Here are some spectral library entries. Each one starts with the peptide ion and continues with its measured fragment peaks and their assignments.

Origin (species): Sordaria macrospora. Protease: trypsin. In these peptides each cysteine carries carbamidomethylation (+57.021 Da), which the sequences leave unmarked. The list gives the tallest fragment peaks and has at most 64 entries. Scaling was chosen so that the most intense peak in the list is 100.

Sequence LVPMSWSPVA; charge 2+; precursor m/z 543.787
mass=84.045, height=3
mass=84.081, height=5
mass=86.097, height=72 "imm L/I"
mass=90.056, height=27 "y1"
mass=104.053, height=3 "imm M"
mass=115.087, height=4
mass=120.081, height=24
mass=126.466, height=3
mass=126.486, height=4
mass=126.501, height=3
mass=129.102, height=10
mass=130.066, height=18
mass=141.102, height=3
mass=153.102, height=3
mass=157.098, height=8
mass=157.134, height=3
mass=159.092, height=7 "imm W"
mass=169.133, height=34
mass=185.092, height=14
mass=185.165, height=100 "a2"
mass=189.124, height=12 "y2"
mass=197.128, height=32
mass=201.105, height=9
mass=213.160, height=39 "b2"
mass=229.100, height=16
mass=274.117, height=4
mass=281.095, height=3
mass=284.160, height=18 "int. SPV"
mass=286.176, height=45 "y3"
mass=295.124, height=5
mass=298.121, height=14 "int. PMS-H2O"
mass=301.786, height=4
mass=316.133, height=36 "int. PMS"
mass=326.185, height=3
mass=329.654, height=12
mass=334.646, height=4
mass=343.652, height=4
mass=361.149, height=3 "int. SWS"
mass=369.190, height=5
mass=373.208, height=28 "y4"
mass=403.165, height=3
mass=442.176, height=3
mass=456.213, height=5
mass=460.186, height=4
mass=474.218, height=7
mass=484.200, height=14
mass=502.209, height=14 "int. PMSW"
mass=526.213, height=3
mass=536.195, height=9
mass=553.220, height=5
mass=561.245, height=8
mass=571.234, height=97
mass=589.243, height=88 "int. PMSWS"
mass=615.298, height=3
mass=668.282, height=5
mass=686.290, height=15
mass=702.336, height=3
mass=708.981, height=3
mass=757.370, height=4
mass=783.382, height=12 "b7-H2O"
mass=785.357, height=3
mass=801.388, height=5
mass=874.412, height=4 "y8"
mass=1059.241, height=3
Match confidence: 0.99

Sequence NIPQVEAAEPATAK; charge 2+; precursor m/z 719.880
mass=115.087, height=12
mass=126.464, height=2
mass=129.102, height=6 "y1-H2O"
mass=130.086, height=4 "y1-NH3"
mass=136.076, height=12
mass=141.102, height=4
mass=147.113, height=5 "y1"
mass=155.118, height=6
mass=159.092, height=9
mass=183.113, height=10
mass=198.124, height=17 "int. PQ-CO"
mass=200.139, height=81 "a2"
mass=218.150, height=8 "y2"
mass=226.118, height=100 "int. PQ"
mass=228.134, height=14 "b2"
mass=234.145, height=2
mass=252.134, height=2 "int. PAT-H2O"
mass=259.075, height=2
mass=259.121, height=2
mass=270.145, height=2 "int. PAT"
mass=297.192, height=2 "a3"
mass=319.197, height=9 "y3"
mass=325.186, height=33 "b3"
mass=340.149, height=2
mass=349.186, height=3
mass=402.177, height=2
mass=411.184, height=2
mass=436.216, height=1 "b4-NH3"
mass=454.228, height=16 "int. PQVE"
mass=469.276, height=4 "y5-H2O"
mass=487.287, height=61 "y5"
mass=525.265, height=6 "int. PQVEA"
mass=548.782, height=5 "y11-H2O++"
mass=560.270, height=7
mass=588.796, height=1
mass=596.304, height=8 "int. PQVEAA"
mass=597.798, height=9 "y12-NH3++"
mass=598.312, height=6
mass=606.317, height=40 "y12++"
mass=616.332, height=12 "y6"
mass=617.287, height=17
mass=673.253, height=1
mass=687.369, height=23 "y7"
mass=691.264, height=2
mass=723.355, height=2
mass=725.346, height=13
mass=751.362, height=2
mass=758.405, height=40 "y8"
mass=772.329, height=2
mass=803.372, height=10
mass=869.442, height=8 "y9-H2O"
mass=887.447, height=69 "y9"
mass=893.440, height=2
mass=950.480, height=2
mass=968.497, height=2 "y10-H2O"
mass=986.513, height=99 "y10"
mass=1063.465, height=2
mass=1065.512, height=2
mass=1097.534, height=6
mass=1114.574, height=10 "y11"
mass=1192.478, height=3
mass=1193.602, height=2
mass=1211.623, height=53 "y12"
mass=1212.604, height=2
Match confidence: 0.99